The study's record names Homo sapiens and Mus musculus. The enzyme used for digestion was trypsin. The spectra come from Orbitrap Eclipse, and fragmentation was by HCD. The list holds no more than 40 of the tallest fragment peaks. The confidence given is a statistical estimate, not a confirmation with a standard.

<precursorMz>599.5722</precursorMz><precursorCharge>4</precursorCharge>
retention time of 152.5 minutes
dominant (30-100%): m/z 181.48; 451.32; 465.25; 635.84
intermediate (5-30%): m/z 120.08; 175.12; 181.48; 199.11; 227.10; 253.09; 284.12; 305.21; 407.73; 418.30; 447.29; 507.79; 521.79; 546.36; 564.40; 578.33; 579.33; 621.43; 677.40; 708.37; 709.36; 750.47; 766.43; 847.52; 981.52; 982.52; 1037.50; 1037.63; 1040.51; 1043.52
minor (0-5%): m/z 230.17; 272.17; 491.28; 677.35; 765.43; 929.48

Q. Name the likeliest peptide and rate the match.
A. [+304.2071]-AAVMHDILDM[+15.9949]MPEGIK[+304.2071]
Certainty: 90%
Not ruled out: [+304.2071]-AAVMHDILDMM[+15.9949]PEGIK[+304.2071] [10%]

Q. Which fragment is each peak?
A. 199.11 internal PE-CO; 227.10 internal PE; 253.09 internal HD; 284.12 internal PEG; 305.21 tag ion; 407.73 b5++; 447.29 b2; 451.32 y1; 465.25 b6++; 521.79 b7++; 546.36 b3; 564.40 y2; 578.33 b8++; 621.43 y3; 635.84 b9++; 677.35 y9++; 677.40 b4; 709.36 b10++; 750.47 y4; 847.52 y5; 929.48 b6

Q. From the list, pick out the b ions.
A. b2, b3, b4, b5, b6, b7, b8, b9 and b10.

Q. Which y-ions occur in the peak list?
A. y1, y2, y3, y4, y5 and y9.